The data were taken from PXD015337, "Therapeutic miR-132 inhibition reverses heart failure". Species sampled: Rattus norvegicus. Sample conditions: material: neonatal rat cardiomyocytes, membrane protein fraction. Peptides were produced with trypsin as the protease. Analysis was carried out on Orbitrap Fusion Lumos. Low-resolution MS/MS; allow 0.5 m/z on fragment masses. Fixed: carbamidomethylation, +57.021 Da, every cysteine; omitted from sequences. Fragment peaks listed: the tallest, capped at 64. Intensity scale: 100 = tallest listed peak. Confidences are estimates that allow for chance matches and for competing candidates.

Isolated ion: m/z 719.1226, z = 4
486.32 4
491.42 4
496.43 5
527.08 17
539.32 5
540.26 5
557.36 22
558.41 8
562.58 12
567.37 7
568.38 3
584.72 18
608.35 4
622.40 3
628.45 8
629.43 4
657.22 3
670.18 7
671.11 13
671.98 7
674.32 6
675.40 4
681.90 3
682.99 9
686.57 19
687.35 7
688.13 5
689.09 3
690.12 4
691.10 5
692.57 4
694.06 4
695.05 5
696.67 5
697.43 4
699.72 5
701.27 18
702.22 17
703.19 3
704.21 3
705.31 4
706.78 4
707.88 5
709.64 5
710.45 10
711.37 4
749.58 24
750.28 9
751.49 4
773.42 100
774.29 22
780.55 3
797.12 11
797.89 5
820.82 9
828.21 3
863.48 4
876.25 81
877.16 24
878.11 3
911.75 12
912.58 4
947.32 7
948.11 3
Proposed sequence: ASQQAAAPQQAAPGQPQQGSFVAHKEIK (90%)
Calculated monoisotopic mass: 2872.4580 Da
Precursor mass error: +1.1 ppm
Cleavages seen: 7 of 27
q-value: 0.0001
Observed mass: 2872.461 Da
Ions assigned: [(686.57, "y12^2"), (876.25, "y16^2"), (911.75, "y17^2"), (749.58, "y21^3"), (773.42, "y22^3"), (797.12, "y23^3"), (820.82, "y24^3"), (557.36, "b6"), (628.45, "b7"), (558.41, "b6 13C"), (629.43, "b7 13C")]